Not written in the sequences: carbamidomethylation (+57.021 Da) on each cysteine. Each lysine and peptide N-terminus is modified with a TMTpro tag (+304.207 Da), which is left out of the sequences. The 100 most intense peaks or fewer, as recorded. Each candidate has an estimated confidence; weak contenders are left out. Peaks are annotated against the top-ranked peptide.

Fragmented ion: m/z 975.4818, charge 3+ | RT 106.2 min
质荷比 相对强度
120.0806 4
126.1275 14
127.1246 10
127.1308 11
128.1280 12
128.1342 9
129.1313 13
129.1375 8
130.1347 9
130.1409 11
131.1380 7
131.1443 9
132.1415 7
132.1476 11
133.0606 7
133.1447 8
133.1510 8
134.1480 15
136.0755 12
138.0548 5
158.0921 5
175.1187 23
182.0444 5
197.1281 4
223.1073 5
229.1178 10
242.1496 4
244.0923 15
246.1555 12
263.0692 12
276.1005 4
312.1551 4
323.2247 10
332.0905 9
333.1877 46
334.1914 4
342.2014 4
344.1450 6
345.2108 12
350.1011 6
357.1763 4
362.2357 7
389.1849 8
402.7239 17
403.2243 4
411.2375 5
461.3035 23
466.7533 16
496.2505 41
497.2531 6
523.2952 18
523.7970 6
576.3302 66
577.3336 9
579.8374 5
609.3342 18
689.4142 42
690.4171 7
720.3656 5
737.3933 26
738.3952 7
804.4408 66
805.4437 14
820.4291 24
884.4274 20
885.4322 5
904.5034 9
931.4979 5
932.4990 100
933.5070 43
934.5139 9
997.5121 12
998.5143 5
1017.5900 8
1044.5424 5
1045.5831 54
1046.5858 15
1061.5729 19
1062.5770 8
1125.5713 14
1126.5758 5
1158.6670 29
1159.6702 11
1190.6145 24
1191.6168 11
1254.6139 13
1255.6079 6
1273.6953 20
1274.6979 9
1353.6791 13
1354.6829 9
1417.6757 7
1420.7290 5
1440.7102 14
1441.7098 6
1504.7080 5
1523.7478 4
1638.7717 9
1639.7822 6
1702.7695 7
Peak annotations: 175.1187 = y1 | 246.1555 = y2 | 333.1877 = y3 | 496.2505 = y4 | 609.3342 = y5 | 737.3933 = y6 | 884.4274 = y7 | 997.5121 = y8 | 1125.5713 = y9 | 1254.6139 = y10 | 1417.6757 = y11 | 1504.7080 = y12 | 362.2357 = b1 | 461.3035 = b2 | 576.3302 = b3 | 689.4142 = b4 | 804.4408 = b5 | 932.4990 = b6 | 1045.5831 = b7 | 1158.6670 = b8 | 1273.6953 = b9 | 1420.7290 = b10 | 158.0921 = y1-NH3 | 720.3656 = y6-NH3 | 820.4291 = y7-CH4SO | 1061.5729 = y9-CH4SO | 1190.6145 = y10-CH4SO | 1353.6791 = y11-CH4SO | 1440.7102 = y12-CH4SO | 1702.7695 = y14-CH4SO | 904.5034 = a6 | 1017.5900 = a7 | 229.1178 = int(DL) | 242.1496 = int(QL) | 244.0923 = int(DQ) | 263.0692 = int(DM(ox)) | 276.1005 = int(M(ox)Q) | 332.0905 = int(DM(ox)S-H2O) | 342.2014 = int(LLD) | 344.1450 = int(DLD) | 350.1011 = int(DM(ox)S) | 357.1763 = int(LDQ) | 389.1849 = int(QLM(ox)) | 136.0755 = immonium Y | 126.1275 = reporter | 127.1246 = reporter | 127.1308 = reporter | 128.1280 = reporter | 128.1342 = reporter | 129.1313 = reporter | 129.1375 = reporter | 130.1347 = reporter | 130.1409 = reporter | 131.1380 = reporter | 131.1443 = reporter | 132.1415 = reporter | 132.1476 = reporter | 133.1447 = reporter | 133.1510 = reporter | 134.1480 = reporter | 334.1914 = y3 isotope | 497.2531 = y4 isotope | 577.3336 = b3 isotope | 690.4171 = b4 isotope | 738.3952 = y6 isotope | 805.4437 = b5 isotope | 885.4322 = y7 isotope | 933.5070 = b6 isotope | 934.5139 = b6 2nd isotope | 998.5143 = y8 isotope | 1046.5858 = b7 isotope | 1062.5770 = y9-CH4SO isotope | 1126.5758 = y9 isotope | 1159.6702 = b8 isotope | 1191.6168 = y10-CH4SO isotope | 1255.6079 = y10 isotope | 1274.6979 = b9 isotope | 1354.6829 = y11-CH4SO isotope | 1441.7098 = y12-CH4SO isotope
Peptide call: GVDLDQLLDM(ox)SYEQLM(ox)QLYSAR
Match probability: 99%
Mods: oxidation on M10 and oxidation on M16
Formula: C120[13C]7H203N29[15N]2O43S2
Precursor mass error: -1.1 ppm
Backbone bonds with an ion: 21 of 21
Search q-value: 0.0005
Neutral mass: 2923.424 Da

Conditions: Derived from Homo sapiens. Cleaved with trypsin. Fragmentation by HCD; spectra measured on Orbitrap Exploris 480.